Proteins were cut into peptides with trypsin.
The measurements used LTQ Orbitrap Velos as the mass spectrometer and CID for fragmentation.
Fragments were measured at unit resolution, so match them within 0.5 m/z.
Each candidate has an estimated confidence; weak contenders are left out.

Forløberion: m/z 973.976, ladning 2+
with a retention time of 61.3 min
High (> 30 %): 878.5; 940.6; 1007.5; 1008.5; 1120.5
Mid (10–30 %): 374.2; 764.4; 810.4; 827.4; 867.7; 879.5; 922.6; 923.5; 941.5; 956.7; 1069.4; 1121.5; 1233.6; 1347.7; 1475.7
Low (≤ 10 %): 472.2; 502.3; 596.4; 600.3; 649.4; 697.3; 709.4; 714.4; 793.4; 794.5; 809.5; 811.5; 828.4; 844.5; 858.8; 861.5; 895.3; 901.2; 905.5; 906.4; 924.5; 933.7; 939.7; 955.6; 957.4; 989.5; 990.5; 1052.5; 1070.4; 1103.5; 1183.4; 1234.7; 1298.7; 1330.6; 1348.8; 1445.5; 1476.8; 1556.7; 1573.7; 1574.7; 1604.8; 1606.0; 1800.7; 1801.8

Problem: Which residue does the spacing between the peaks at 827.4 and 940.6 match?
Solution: The difference is 113.2, which corresponds to leucine or isoleucine (L/I), residue mass 113.1.

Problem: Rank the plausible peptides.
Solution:
* NVEEQNLIENDFQNLK: near certain

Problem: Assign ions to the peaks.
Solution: 374.2 (y3) | 472.2 (b4) | 502.3 (y4) | 600.3 (b5) | 649.4 (y5) | 697.3 (b6-NH3) | 714.4 (b6) | 764.4 (y6) | 809.5 (b7-H2O) | 810.4 (b7-NH3) | 811.5 (b7-NH3 iso1) | 827.4 (b7) | 828.4 (b7 iso1) | 861.5 (y7-NH3) | 867.7 (y14++) | 878.5 (y7) | 879.5 (y7 iso1) | 922.6 (b8-H2O) | 923.5 (b8-NH3) | 924.5 (b8-NH3 iso1) | 940.6 (b8) | 941.5 (b8 iso1) | 989.5 (y8-H2O) | 1007.5 (y8) | 1008.5 (y8 iso1) | 1052.5 (b9-NH3) | 1069.4 (b9) | 1070.4 (b9 iso1) | 1103.5 (y9-NH3) | 1120.5 (y9) | 1121.5 (y9 iso1) | 1183.4 (b10) | 1233.6 (y10) | 1234.7 (y10 iso1) | 1298.7 (b11) | 1330.6 (y11-NH3) | 1347.7 (y11) | 1348.8 (y11 iso1) | 1445.5 (b12) | 1475.7 (y12) | 1476.8 (y12 iso1) | 1556.7 (b13-NH3) | 1573.7 (b13) | 1574.7 (b13 iso1) | 1604.8 (y13) | 1606.0 (y13 iso1)

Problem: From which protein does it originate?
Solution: SEA domain-containing protein (A0A8D1D3B7), residues 1284 to 1299; number of other genes with the same peptide: 7.

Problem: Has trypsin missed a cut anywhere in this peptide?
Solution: Count: 0.

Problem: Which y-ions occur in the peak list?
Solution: y3, y4, y5, y6, y7, y8, y9, y10, y11, y12, y13 and y14.

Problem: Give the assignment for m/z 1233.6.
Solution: The peak at m/z 1233.6 is the ion y10, which here means the last 10 residues (LIENDFQNLK), charge 1+.